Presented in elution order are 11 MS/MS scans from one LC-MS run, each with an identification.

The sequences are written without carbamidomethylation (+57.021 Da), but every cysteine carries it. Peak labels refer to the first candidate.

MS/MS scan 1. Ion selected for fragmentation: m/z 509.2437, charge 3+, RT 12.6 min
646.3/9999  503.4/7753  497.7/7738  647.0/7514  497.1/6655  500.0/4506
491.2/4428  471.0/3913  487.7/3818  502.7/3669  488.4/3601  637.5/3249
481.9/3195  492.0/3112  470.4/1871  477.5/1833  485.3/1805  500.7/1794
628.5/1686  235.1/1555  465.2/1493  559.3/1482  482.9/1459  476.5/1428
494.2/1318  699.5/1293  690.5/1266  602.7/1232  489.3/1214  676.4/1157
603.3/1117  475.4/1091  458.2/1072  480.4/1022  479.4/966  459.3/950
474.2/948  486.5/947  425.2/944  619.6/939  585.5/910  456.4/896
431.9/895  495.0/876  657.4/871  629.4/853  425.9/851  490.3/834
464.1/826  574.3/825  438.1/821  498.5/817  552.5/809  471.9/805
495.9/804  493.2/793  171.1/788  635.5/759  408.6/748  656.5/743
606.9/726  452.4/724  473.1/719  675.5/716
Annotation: 458.2 is y4 | 559.3 is y5 +T | 646.3 is y6 +S | 438.1 is y8++ +KT | 552.5 is y10++ +LD | 235.1 is b2 +SM(+15.99) | 690.5 is b13++ | 503.4 is parent-H2O+++
Candidates:
1. SM(+15.99)STLDKTSTSSHK (almost certain, 99%)

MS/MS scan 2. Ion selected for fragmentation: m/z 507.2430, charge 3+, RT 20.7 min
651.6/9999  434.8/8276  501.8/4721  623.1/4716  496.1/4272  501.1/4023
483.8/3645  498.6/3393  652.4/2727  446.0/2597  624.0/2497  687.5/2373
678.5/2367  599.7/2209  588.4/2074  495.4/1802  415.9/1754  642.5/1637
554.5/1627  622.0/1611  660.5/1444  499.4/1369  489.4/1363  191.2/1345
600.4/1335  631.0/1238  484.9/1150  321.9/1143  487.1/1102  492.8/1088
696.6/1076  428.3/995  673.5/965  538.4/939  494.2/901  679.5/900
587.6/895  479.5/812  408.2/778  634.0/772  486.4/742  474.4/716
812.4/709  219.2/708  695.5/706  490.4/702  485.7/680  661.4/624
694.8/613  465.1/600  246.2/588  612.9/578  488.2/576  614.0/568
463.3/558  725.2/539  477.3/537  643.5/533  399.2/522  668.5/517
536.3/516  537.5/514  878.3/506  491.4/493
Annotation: 321.9 is y6++ | 474.4 is y9++ +TGF | 554.5 is y10++ +C | 623.1 is y11++ +H | 651.6 is y12++ +G | 434.8 is y12+++ | 483.8 is y13+++ +F | 219.2 is b2 +AF | 878.3 is b8 | 631.0 is b12++ | 687.5 is b13++ +L | 678.5 is b13-H2O++ | 191.2 is a2 | 642.5 is y6 or y12-H2O++
Candidates:
1. AFGHCTGFHGSTLK (almost certain, 99%)

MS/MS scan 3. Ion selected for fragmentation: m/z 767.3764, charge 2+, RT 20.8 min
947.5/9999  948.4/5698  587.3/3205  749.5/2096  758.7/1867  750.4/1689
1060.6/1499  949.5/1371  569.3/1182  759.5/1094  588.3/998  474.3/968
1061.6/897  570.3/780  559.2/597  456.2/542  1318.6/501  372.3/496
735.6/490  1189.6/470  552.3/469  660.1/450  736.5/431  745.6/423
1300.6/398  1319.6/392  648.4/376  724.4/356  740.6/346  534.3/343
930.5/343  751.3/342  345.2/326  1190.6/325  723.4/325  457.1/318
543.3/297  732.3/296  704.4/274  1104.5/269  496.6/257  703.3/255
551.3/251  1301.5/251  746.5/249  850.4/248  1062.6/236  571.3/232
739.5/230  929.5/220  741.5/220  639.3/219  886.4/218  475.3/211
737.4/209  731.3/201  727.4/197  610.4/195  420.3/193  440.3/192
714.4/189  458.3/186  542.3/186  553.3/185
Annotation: 420.3 is y4 | 534.3 is y5 +N | 648.4 is y6 +N | 749.5 is y7 +T | 850.4 is y8 +T | 947.5 is y9 +P | 1060.6 is y10 +L | 1189.6 is y11 +E | 1318.6 is y12 +E | 345.2 is b3 +SQE | 587.3 is b5 +EL | 886.4 is b8 +PTT | 1300.6 is b12 | 731.3 is y7-H2O | 732.3 is y7-NH3 | 929.5 is y9-H2O | 930.5 is y9-NH3 | 456.2 is b4-H2O | 569.3 is b5-H2O | 559.2 is a5 | 474.3 is b4 or y9++ | 758.7 is parent-H2O++ | 588.3 is b5 13C | 948.4 is y9 13C | 1061.6 is y10 13C | 1190.6 is y11 13C | 1319.6 is y12 13C
Candidates:
1. SQEELPTTNNSVSK (almost certain, 99%)

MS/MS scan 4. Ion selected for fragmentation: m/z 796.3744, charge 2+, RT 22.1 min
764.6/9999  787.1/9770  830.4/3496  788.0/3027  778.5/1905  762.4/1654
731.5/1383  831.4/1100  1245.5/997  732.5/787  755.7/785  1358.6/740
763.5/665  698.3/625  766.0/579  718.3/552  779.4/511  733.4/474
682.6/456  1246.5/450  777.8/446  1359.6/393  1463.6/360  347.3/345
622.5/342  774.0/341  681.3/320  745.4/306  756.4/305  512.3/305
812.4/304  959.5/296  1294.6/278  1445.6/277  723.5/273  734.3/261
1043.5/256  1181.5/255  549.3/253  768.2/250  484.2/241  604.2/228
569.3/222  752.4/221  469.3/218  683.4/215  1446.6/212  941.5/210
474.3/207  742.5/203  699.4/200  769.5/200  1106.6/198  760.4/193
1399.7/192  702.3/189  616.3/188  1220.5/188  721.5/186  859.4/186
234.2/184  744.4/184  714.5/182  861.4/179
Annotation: 234.2 is y2 +SK | 347.3 is y3 +I | 549.3 is y5 +SD | 830.4 is y8 +PPS | 959.5 is y9 +E | 1463.6 is y13 | 762.4 is b6 | 859.4 is b7 +P | 1043.5 is b9 +PS | 1245.5 is b11 +SD | 1358.6 is b12 +I | 812.4 is y8-H2O | 941.5 is y9-H2O | 469.3 is b4-NH3 | 616.3 is b5-NH3 | 745.4 is b6-NH3 | 787.1 is parent-H2O++ | 763.5 is b6 13C | 831.4 is y8 13C | 1246.5 is b11 13C | 1359.6 is b12 13C
Candidates:
1. KGWNM(+15.99)EPPSSDISK (almost certain, 99%)

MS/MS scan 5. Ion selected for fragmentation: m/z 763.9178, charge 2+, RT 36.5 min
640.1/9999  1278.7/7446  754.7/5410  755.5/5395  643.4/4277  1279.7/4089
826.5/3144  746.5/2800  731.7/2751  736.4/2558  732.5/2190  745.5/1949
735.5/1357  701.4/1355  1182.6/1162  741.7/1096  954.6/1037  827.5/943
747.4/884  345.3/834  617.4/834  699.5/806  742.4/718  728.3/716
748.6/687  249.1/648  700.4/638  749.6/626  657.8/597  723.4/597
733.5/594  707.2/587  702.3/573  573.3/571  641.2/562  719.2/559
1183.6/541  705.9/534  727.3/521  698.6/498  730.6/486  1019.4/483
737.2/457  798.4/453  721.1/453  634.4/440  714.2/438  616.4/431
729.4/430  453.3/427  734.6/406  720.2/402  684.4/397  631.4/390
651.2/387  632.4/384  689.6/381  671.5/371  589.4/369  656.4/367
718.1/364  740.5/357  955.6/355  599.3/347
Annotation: 345.3 is y3 +PTK | 616.4 is y6 +SAL | 826.5 is y8 +PI | 954.6 is y9 +Q | 1278.7 is y12 +PNL | 640.1 is y12++ | 249.1 is b2 +TM(+15.99) | 573.3 is b5 +PNL | 701.4 is b6 +Q | 798.4 is b7 +P | 1182.6 is b11 | 599.3 is y6-NH3 | 684.4 is b6-NH3 | 754.7 is parent-H2O++ | 702.3 is b6 13C | 827.5 is y8 13C | 955.6 is y9 13C | 1183.6 is b11 13C
Candidates:
1. TM(+15.99)PNLQPISALPTK (almost certain, 99%)

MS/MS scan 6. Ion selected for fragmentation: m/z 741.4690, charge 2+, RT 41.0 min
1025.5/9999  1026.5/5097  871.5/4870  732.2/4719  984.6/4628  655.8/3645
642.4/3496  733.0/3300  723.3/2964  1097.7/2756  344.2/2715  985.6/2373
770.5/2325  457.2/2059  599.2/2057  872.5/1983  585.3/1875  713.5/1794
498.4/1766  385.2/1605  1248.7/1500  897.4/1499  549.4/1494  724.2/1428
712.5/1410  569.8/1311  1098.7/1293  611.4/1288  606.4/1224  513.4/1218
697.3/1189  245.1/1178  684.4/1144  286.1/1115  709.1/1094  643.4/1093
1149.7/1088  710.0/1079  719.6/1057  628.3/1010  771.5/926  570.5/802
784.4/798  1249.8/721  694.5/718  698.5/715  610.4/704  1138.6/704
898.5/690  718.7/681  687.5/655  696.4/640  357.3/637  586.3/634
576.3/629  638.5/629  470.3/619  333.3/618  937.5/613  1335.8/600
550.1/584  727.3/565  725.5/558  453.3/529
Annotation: 333.3 is y3 +VSK | 642.4 is y6 +PLV | 770.5 is y7 +K | 871.5 is y8 +T | 984.6 is y9 +L | 1097.7 is y10 +I | 549.4 is y10++ | 599.2 is y11++ +V | 655.8 is y12++ +I | 713.5 is y13++ +D | 286.1 is b3 +GDI | 385.2 is b4 +V | 498.4 is b5 +I | 611.4 is b6 +L | 712.5 is b7 +T | 937.5 is b9 +KP | 1149.7 is b11 +LV | 1248.7 is b12 +V | 1335.8 is b13 +S | 694.5 is b7-H2O | 357.3 is a4 | 470.3 is a5 | 684.4 is a7 | 732.2 is parent-H2O++ | 643.4 is y6 13C | 771.5 is y7 13C | 872.5 is y8 13C | 985.6 is y9 13C | 1098.7 is y10 13C | 1249.8 is b12 13C
Candidates:
1. GDIVILTKPLVVSK (almost certain, 99%)

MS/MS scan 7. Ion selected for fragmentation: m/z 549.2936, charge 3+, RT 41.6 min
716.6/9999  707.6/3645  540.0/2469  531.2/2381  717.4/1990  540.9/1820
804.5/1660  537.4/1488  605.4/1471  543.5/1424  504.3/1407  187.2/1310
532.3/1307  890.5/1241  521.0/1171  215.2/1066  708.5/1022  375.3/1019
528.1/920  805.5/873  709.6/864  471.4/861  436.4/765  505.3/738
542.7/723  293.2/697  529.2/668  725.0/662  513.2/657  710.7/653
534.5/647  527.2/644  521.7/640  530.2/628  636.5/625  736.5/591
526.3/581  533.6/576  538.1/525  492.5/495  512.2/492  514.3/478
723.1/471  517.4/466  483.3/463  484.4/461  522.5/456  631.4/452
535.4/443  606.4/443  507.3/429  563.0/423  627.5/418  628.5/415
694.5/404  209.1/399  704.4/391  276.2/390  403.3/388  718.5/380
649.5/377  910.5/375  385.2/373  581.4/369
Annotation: 276.2 is y2 +TR | 375.3 is y3 +V | 504.3 is y4 +E | 605.4 is y5 +T | 631.4 is y10++ | 716.6 is y12++ +GI | 215.2 is b2 +TL | 385.2 is b4 +GI | 910.5 is b8 | 636.5 is b11++ +MTE | 707.6 is y12-H2O++ | 187.2 is a2 | 543.5 is parent-H2O+++ | 606.4 is y5 13C
Candidates:
1. TLGIKYFSMTEVTR (almost certain, 99%)

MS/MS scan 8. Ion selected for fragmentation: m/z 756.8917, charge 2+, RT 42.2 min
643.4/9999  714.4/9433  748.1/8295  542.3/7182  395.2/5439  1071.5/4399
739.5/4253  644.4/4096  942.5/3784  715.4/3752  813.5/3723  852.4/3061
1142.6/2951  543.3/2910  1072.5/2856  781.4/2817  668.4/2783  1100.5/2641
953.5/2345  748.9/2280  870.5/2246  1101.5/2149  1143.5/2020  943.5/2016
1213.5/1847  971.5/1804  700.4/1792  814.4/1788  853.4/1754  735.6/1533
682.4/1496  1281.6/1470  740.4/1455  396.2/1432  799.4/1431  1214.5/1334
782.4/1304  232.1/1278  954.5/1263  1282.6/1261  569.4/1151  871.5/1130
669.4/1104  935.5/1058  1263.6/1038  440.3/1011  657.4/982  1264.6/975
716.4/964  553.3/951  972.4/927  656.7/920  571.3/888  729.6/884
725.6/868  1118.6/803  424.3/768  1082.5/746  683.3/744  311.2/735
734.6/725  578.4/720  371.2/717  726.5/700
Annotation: 232.1 is y2 +GR | 395.2 is y3 +Y | 542.3 is y4 +F | 643.4 is y5 +T | 714.4 is y6 +A | 813.5 is y7 +V | 942.5 is y8 +E | 1071.5 is y9 +E | 1142.6 is y10 +A | 1213.5 is y11 +A | 371.2 is b4 | 571.3 is b6 +AE | 700.4 is b7 +E | 799.4 is b8 +V | 870.5 is b9 +A | 971.5 is b10 +T | 1118.6 is b11 +F | 1281.6 is b12 +Y | 424.3 is b5-H2O | 553.3 is b6-H2O | 682.4 is b7-H2O | 781.4 is b8-H2O | 852.4 is b9-H2O | 953.5 is b10-H2O | 1100.5 is b11-H2O | 1263.6 is b12-H2O | 748.1 is parent-H2O++ | 396.2 is y3 13C | 644.4 is y5 13C | 715.4 is y6 13C | 782.4 is b8-H2O 13C | 814.4 is y7 13C | 853.4 is b9-H2O 13C | 871.5 is b9 13C | 943.5 is y8 13C | 954.5 is b10-H2O 13C | 972.4 is b10 13C | 1072.5 is y9 13C | 1101.5 is b11-H2O 13C | 1143.5 is y10 13C | 1214.5 is y11 13C | 1264.6 is b12-H2O 13C | 1282.6 is b12 13C
Candidates:
1. LSVAAEEVATFYGR (almost certain, 99%)

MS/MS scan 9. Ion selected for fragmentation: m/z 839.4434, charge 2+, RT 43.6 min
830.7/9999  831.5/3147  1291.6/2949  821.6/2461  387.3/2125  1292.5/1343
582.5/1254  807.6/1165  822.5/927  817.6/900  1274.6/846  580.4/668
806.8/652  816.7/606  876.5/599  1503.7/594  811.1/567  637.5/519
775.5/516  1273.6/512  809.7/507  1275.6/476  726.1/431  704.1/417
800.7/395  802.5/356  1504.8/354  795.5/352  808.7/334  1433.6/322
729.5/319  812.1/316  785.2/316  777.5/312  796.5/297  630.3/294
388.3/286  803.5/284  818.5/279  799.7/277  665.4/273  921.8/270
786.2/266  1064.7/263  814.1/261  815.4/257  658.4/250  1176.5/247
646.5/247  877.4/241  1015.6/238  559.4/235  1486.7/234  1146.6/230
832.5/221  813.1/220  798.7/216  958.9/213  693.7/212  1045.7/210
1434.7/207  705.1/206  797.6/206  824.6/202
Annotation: 387.3 is y3 +LVR | 630.3 is y5 +QD | 729.5 is y6 +V | 876.5 is y7 +F | 582.5 is y9++ +MR | 775.5 is y13++ | 802.5 is b7 | 1176.5 is b10 +FVQ | 1291.6 is b11 +D | 1503.7 is b13 +LV | 1146.6 is y9-NH3 | 1433.6 is y12-NH3 | 785.2 is b7-NH3 | 1273.6 is b11-H2O | 1486.7 is b13-NH3 | 1274.6 is b11-NH3 or y10-H2O | 830.7 is parent-H2O++ | 388.3 is y3 13C | 877.4 is y7 13C | 1434.7 is y12-NH3 13C | 1504.8 is b13 13C
Candidates:
1. QVASEMRFVQDLVR (almost certain, 99%)

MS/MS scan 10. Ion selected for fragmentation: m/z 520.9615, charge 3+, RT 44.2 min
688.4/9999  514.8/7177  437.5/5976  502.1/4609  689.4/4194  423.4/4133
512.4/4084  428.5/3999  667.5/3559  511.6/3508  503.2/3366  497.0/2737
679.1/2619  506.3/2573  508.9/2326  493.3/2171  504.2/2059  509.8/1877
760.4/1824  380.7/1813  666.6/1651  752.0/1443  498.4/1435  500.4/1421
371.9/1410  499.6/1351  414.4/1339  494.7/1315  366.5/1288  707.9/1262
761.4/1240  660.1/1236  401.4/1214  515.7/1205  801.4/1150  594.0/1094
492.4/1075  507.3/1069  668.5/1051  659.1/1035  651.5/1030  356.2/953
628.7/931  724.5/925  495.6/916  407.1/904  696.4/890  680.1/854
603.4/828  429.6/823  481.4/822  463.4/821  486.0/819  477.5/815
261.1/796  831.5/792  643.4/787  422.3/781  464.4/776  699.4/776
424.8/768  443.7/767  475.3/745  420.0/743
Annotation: 688.4 is y6 | 801.4 is y7 +I | 401.4 is y7++ | 514.8 is y9++ +NL | 628.7 is y11++ +VK | 679.1 is y12++ +T | 760.4 is b7 | 380.7 is b7++ | 437.5 is b8++ +I | 494.7 is b9++ +D | 651.5 is b12++ +AEI | 707.9 is b13++ +I | 428.5 is b8-H2O++ | 502.1 is y13+++ or y4 | 689.4 is y6 13C
Candidates:
1. GM(+15.99)TVKNLIDAEIIK (almost certain, 99%)

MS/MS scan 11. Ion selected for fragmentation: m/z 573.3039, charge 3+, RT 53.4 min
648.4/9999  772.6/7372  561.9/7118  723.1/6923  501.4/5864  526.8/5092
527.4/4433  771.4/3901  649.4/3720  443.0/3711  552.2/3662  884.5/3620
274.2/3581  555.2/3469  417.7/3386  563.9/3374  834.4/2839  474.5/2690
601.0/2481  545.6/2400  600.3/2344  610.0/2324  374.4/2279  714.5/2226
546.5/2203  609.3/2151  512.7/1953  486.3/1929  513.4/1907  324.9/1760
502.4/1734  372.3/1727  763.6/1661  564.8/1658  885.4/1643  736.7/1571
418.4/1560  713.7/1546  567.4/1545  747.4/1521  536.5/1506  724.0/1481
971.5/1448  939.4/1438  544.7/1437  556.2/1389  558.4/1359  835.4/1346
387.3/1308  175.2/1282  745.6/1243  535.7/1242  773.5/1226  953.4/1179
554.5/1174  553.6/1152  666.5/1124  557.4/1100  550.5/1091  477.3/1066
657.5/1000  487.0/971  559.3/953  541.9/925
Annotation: 175.2 is y1 +R | 274.2 is y2 +V | 387.3 is y3 +I | 501.4 is y4 +N | 648.4 is y5 +M(+15.99) | 324.9 is y5++ | 747.4 is y6 +V | 374.4 is y6++ | 834.4 is y7 +S | 417.7 is y7++ | 474.5 is y8++ +L | 745.6 is y12++ | 771.4 is b6 | 884.5 is b7 +L | 443.0 is b7++ | 971.5 is b8 +S | 486.3 is b8++ | 535.7 is b9++ +V | 609.3 is b10++ +M(+15.99) | 666.5 is b11++ +N | 723.1 is b12++ +I | 772.6 is b13++ +V | 526.8 is b9-H2O++ | 600.3 is b10-H2O++ | 657.5 is b11-H2O++ | 477.3 is b8-H2O++ or b4-H2O | 567.4 is parent-H2O+++ | 502.4 is y4 13C | 649.4 is y5 13C | 835.4 is y7 13C | 885.4 is b7 13C
Candidates:
1. DIEHYILSVM(+15.99)NIVR (almost certain, 99%)

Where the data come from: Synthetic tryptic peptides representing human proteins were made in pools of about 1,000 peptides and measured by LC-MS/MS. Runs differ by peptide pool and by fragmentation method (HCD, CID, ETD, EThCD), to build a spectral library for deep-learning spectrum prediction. Synthetic tryptic peptide pools, 1 h LC gradient, Orbitrap Fusion Lumos, DDA with HCD, ion trap CID, ETD fragmentation methods. Sample conditions: run type: standard; material: synthetic tryptic peptide pool. Method used for fragmentation: CID. The fragment scans are low resolution (about ±0.5 m/z). Origin: chemical peptide synthesis.